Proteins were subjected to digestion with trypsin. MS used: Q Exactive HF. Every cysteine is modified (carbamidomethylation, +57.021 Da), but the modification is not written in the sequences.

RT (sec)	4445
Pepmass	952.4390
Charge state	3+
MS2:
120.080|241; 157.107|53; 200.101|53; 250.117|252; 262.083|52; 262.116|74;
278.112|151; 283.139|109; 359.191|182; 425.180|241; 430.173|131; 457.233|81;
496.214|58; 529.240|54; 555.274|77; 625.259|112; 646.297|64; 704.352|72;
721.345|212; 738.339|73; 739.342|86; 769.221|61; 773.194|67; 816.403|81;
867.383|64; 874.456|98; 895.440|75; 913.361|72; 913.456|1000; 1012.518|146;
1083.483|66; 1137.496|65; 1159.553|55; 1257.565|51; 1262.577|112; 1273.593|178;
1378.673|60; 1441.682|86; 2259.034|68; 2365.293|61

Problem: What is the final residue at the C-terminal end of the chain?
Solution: Lysine (K).

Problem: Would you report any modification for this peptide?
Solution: Yep: oxidation on M16.

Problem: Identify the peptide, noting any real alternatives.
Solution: NYFAEIEQSAFNPANM(ox)VPGIEASPDK
Match confidence: very likely, 90%

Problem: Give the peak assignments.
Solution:
y3: 359.191
y6: 646.297
y8: 816.403
y9: 913.456
y9++: 457.233
y10: 1012.518
y11: 1159.553
y12: 1273.593
y14: 1441.682
y14++: 721.345
b2: 278.112
b3: 425.180
b4: 496.214
b5: 625.259
b6: 738.339
b7: 867.383
y9-H2O: 895.440
a2: 250.117
int NM(ox): 262.083
int FN: 262.116
int NPA: 283.139
int PANM(ox): 430.173
int PANM(ox)V: 529.240
int PGIEAS: 555.274
immonium F: 120.080

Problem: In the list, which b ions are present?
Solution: b2, b3, b4, b5, b6 and b7.

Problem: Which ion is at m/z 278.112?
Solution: At m/z 278.112 the ion is b2, which denotes the first 2 residues (NY), charge 1+.

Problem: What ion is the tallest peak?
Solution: m/z 913.456 is due to y9, that is, the last 9 residues (PGIEASPDK), charge 1+.